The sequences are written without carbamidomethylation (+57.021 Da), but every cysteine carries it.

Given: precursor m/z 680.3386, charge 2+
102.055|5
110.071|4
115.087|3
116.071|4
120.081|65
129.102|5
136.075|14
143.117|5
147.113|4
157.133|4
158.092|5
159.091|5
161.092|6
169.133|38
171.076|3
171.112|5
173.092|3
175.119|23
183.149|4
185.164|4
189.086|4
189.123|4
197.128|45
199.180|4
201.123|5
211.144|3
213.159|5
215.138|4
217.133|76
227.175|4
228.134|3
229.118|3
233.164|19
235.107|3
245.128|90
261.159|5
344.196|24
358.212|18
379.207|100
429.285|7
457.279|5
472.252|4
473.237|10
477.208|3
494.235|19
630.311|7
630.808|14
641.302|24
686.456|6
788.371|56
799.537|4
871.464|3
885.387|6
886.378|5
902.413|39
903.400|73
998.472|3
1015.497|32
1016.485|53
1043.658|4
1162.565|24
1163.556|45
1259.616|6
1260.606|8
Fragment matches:
175.12  y1 +R
379.21  y3 +GF
494.24  y4 +D
641.30  y5 +F
788.37  y6 +F
903.40  y7 +N[Deamidated]
1016.49  y8 +L
1163.56  y9 +F
1260.61  y10 +P
630.81  y10++
197.13  b2 +VP
344.20  b3 +F
457.28  b4 +L
158.09  y1-NH3
477.21  y4-NH3
885.39  y7-H2O
886.38  y7-NH3
998.47  y8-H2O
169.13  a2
429.29  a4
201.12  int LN[Deamidated]-CO
217.13  int PF-CO
229.12  int LN[Deamidated]
233.16  int FL-CO
245.13  int PF
261.16  int FL
358.21  int PFL
473.24  int PFLN[Deamidated]
120.08  F immonium
Matches:
* VPFLN[Deamidated]FFDGFR: secure
Formula: C68H90N14O16
Theoretical neutral mass: 1358.6659 Da
Precursor mass error: -2.4 ppm
Bond coverage: 9 of 10
Neutral mass: 1358.663 Da
Order not shown by the fragments: G9-F10

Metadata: The digesting enzyme was trypsin.